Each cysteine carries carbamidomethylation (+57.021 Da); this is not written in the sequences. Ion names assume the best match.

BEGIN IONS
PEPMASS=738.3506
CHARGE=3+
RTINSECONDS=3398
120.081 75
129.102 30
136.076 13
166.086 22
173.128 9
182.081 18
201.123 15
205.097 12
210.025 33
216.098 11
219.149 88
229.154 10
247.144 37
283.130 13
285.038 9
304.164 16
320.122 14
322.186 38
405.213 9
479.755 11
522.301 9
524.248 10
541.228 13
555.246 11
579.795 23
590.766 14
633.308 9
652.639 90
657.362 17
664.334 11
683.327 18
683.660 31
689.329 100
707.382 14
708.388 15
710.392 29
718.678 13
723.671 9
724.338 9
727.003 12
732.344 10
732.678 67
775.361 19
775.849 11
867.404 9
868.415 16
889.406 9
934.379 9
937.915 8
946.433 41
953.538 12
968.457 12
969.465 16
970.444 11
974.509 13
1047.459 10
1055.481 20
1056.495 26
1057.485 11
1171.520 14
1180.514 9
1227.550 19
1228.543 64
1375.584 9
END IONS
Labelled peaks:
166.086: y1 +F
322.186: y2 +R
664.334: y5 +LND
652.639: y16+++
479.755: b8++
579.795: b10++ +AE
775.361: b13++ +MME
946.433: b16++ +LND
937.915: b16-NH3++
732.344: prec-H2O+++
732.678: prec-NH3+++
120.081: imm. F
Shortlist: {"KETRASERAEMMELNDRF": "90%"}
Modifications: none
Formula: C90H149N29O32S2
Calculated monoisotopic mass: 2212.0365 Da
Bonds covered: 6 of 17
Measured neutral mass: 2212.030 Da
Order not fixed by the main ion series: K1-E2, T3-R8, A9-E10, M11-E13, L14-D16
Probable second peptide in the scan: VFGDSTCGQRAIY, 2+, precursor 737.34. Ions: y1 182.081, b2 247.144, b3 304.164, y4 522.301, y6 707.382, y8 968.457

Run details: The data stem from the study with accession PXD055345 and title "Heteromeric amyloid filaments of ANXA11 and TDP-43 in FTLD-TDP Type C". The material is from Homo sapiens. Conditions of this sample: material: prefrontal cortex, sarkosyl-insoluble filament extract; clinical group: FTLD-TDP type C; extract: sarkosyl-insoluble, chymotrypsin digest; fraction: 2. The proteins underwent chymotrypsin digestion. Instrument: Q Exactive Plus; fragmentation: HCD.